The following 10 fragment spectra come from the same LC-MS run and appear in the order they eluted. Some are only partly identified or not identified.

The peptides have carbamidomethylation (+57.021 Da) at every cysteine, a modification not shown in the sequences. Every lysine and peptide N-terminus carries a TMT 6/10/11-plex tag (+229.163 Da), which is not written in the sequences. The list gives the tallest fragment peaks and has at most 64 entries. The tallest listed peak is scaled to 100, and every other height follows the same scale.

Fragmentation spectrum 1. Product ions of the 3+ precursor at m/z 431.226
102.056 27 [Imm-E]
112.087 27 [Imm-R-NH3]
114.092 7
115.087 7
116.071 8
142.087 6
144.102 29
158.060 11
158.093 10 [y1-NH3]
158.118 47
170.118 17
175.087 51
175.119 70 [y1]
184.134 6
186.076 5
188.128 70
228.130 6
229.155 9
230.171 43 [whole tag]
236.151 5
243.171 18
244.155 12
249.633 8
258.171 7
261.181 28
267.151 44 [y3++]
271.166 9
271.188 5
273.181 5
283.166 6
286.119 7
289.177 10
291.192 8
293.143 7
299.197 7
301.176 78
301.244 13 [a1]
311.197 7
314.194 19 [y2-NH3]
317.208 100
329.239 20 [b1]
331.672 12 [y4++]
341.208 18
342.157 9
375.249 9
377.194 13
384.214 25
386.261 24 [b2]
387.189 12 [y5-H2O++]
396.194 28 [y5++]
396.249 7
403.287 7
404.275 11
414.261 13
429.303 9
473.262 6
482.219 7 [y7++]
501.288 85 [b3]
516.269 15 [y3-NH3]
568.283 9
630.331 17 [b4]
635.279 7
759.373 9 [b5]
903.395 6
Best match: VGDEEW[Oxidation]RR
ID confidence: 75%
Competing matches: another sequence or form (prob. 25%)

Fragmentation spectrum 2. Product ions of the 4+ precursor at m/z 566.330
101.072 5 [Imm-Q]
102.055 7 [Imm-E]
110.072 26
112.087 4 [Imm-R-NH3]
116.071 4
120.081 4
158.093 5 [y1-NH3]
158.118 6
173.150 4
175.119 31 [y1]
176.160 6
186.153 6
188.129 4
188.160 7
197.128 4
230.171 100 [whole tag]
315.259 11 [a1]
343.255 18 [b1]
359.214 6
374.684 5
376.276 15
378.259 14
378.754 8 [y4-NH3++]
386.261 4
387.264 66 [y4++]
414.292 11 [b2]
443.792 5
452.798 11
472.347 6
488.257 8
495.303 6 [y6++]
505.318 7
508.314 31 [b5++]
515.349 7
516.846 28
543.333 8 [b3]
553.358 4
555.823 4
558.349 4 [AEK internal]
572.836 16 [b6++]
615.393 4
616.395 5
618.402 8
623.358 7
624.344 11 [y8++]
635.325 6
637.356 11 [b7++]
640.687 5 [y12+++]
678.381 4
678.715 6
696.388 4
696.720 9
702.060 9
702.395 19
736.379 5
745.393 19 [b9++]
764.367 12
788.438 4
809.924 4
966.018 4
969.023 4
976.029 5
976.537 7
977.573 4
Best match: IAEKDEETDQLKR
ID confidence: 75%
Competing matches: another sequence or form (prob. 25%)

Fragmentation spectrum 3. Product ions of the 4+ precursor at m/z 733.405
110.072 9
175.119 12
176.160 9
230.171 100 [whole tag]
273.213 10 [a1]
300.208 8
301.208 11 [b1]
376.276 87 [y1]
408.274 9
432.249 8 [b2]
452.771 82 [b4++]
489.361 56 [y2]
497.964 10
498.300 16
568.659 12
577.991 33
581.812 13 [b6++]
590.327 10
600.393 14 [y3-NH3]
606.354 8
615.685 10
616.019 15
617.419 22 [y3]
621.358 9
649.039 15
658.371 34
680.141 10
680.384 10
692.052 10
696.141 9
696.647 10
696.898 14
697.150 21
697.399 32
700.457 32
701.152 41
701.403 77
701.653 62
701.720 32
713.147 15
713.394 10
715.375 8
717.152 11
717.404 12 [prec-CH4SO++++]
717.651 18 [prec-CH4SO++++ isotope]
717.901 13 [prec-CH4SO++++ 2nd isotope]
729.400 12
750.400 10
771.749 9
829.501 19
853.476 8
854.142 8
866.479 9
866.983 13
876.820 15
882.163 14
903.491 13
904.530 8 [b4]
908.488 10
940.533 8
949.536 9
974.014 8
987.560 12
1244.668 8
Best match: AMKDEEKM[Oxidation]EILEM[Dioxidation]QLK
ID confidence: 85%
Competing matches: another sequence or form (prob. 15%)
Molecular formula: C115[13C]16H224N24[15N]4O39S3
Calculated mass: 2929.5986 Da

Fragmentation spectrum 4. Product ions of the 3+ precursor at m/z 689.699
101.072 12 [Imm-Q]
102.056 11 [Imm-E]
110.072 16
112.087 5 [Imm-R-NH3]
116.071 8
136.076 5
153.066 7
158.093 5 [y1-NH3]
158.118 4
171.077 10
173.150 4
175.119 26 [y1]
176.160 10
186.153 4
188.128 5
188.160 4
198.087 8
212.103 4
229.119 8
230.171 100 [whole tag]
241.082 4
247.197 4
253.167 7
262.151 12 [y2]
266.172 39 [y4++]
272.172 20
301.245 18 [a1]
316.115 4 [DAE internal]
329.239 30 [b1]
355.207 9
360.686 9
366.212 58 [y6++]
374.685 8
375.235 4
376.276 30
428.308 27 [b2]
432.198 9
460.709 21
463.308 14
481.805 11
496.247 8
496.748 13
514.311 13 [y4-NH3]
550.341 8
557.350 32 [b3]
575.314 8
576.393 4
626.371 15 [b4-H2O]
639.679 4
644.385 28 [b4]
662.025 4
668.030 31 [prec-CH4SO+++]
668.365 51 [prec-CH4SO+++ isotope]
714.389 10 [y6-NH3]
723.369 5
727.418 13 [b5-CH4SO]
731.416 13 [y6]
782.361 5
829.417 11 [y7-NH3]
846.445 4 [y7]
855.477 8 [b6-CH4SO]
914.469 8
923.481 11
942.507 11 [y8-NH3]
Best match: VVESM[Oxidation]QSTLDAEIRSR with an M+1 precursor
ID confidence: 99%
Molecular formula: C82[13C]4H149N24[15N]O31S
Calculated mass: 2065.0677 Da

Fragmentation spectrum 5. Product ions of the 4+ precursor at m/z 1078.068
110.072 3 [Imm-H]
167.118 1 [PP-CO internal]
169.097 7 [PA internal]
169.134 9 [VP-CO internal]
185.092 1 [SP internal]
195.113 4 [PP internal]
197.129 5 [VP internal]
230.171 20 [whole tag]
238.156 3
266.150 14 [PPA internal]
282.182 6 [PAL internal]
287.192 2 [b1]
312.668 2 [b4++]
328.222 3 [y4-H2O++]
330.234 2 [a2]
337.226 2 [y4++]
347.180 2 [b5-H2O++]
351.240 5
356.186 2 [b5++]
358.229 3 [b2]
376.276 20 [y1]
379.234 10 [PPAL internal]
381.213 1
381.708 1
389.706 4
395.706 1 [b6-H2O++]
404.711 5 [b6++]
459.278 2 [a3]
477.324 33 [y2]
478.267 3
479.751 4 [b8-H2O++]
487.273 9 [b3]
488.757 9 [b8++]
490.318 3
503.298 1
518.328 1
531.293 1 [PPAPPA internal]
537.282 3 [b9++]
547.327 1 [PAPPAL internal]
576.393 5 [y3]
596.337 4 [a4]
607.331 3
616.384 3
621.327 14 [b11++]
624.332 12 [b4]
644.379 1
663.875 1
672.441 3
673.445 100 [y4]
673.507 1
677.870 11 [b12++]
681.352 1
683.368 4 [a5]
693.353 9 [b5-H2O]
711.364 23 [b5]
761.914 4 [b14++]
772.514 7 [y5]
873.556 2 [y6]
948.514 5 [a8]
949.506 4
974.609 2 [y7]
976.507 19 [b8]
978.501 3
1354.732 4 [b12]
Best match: GAEHSPPAPPALPALMEEM[Oxidation]GKDTEASSSATTVPVTK with an M+1 precursor
ID confidence: 70%
Competing matches: GAEHSPPAPPALPALM[Oxidation]EEMGKDTEASSSATTVPVTK with an M+1 precursor (prob. 30%)
The doubt is over which residue is modified.

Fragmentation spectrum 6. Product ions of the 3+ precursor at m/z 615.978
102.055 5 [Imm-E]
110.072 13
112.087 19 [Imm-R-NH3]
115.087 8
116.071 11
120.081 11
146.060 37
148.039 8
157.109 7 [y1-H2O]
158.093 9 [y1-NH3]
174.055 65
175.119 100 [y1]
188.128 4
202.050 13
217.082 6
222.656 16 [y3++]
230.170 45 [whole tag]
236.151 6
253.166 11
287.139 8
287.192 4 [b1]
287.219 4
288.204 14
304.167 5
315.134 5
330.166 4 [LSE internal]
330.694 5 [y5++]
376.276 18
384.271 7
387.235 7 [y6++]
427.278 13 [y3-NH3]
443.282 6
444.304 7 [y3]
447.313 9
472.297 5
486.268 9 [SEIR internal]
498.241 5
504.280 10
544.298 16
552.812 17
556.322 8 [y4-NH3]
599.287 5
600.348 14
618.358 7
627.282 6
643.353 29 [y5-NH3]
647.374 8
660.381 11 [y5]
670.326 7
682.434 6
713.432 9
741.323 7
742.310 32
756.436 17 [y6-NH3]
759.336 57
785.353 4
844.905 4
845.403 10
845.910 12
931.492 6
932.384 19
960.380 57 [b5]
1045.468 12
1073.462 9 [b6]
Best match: GY[Phospho]EDWLLSEIRR
ID confidence: 95%
Molecular formula: C77[13C]4H126N20[15N]O26P
Calculated mass: 1844.9025 Da

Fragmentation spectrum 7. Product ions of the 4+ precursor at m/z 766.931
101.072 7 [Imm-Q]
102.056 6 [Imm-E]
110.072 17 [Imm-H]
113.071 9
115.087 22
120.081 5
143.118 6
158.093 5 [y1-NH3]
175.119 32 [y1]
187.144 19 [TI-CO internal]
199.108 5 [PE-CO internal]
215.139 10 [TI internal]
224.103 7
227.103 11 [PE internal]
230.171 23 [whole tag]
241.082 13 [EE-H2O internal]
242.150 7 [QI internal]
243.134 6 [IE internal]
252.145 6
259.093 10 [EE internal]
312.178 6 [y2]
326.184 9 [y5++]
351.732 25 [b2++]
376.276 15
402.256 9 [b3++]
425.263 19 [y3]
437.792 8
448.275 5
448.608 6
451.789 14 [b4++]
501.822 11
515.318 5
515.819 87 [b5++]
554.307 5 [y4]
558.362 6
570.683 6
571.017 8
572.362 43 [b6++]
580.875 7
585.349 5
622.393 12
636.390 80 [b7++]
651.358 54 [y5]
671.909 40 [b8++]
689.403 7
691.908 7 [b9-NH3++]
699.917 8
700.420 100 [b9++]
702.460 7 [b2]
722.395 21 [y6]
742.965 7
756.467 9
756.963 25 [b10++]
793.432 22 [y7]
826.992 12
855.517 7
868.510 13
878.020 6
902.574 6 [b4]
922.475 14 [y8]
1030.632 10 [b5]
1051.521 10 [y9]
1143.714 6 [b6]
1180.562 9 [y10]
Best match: KDTVQIQAGLRTIEEEAAPEIHR with an M+2 precursor
ID confidence: 99%
Molecular formula: C127[13C]8H226N36[15N]2O42
Calculated mass: 3061.6926 Da

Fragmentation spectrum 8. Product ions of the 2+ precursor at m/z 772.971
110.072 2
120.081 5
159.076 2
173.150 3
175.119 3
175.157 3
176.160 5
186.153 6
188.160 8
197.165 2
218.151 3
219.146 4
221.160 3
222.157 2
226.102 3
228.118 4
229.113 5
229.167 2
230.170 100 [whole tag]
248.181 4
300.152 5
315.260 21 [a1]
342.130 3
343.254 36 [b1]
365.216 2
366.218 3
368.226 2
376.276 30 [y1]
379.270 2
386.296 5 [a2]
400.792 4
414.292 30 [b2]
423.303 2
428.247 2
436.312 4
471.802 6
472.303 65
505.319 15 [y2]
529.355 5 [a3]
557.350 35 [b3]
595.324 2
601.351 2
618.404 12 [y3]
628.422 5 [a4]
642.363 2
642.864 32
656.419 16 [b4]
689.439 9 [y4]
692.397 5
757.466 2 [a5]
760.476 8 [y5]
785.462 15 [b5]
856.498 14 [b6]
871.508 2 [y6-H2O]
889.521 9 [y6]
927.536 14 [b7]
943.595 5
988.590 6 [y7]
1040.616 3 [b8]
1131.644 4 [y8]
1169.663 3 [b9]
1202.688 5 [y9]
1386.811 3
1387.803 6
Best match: LAE[Methyl]VEAALEK
ID confidence: 90%
Molecular formula: C64[13C]8H123N13[15N]2O21
Calculated mass: 1543.9227 Da

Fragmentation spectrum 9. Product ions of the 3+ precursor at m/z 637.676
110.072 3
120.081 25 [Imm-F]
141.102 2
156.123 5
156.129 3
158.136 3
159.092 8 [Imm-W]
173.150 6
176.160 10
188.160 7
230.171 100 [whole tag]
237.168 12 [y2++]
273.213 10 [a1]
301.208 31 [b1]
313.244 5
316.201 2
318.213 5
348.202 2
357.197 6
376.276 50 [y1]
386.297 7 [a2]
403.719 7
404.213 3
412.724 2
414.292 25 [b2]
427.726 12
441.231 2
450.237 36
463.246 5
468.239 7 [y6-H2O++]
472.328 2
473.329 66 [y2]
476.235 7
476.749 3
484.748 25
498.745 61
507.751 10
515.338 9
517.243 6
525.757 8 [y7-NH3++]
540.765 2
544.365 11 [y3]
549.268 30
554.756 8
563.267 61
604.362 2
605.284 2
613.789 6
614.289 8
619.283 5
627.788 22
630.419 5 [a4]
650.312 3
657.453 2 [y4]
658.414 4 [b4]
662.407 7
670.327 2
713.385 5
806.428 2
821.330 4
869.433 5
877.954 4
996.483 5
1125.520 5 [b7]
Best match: ALPFWNEEIAPK with a calcium ion in place of two protons (+37.947 Da) (unlocalised)
ID confidence: 90%

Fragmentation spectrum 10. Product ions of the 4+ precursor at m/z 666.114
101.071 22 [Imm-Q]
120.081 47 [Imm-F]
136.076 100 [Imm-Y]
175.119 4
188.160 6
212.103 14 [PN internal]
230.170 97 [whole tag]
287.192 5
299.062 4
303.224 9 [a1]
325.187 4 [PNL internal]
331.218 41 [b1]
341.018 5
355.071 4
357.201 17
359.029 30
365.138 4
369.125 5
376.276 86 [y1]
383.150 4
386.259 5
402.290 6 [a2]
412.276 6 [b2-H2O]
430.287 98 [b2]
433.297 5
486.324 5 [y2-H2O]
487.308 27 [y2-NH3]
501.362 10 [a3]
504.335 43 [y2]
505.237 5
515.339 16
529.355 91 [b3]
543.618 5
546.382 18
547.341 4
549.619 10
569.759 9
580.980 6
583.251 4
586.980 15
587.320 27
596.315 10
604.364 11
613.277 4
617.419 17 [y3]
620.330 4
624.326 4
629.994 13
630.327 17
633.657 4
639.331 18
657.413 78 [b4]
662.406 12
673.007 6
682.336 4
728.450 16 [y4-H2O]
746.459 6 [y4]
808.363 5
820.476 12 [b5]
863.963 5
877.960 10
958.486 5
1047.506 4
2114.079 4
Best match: TVVQYSPNLIFSGIEEIQK plus a potassium ion in place of a proton (+37.956 Da), site not determined
ID confidence: 90%

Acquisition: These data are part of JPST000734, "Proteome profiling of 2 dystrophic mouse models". The sample originates from Mus musculus. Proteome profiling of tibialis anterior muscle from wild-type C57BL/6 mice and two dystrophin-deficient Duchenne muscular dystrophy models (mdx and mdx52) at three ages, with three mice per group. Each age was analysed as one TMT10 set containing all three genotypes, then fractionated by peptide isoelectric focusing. Sample conditions: strain: C57BL/6 background; material: tibialis anterior muscle; health: mixed: healthy and Duchenne muscular dystrophy models; time: 80 weeks of age; multiplexed genotypes: wild type, mdx, mdx52 (3 mice each); fraction: IEF fraction 58. Proteins were subjected to digestion with trypsin. Precursors were fragmented using HCD; instrument: Q Exactive.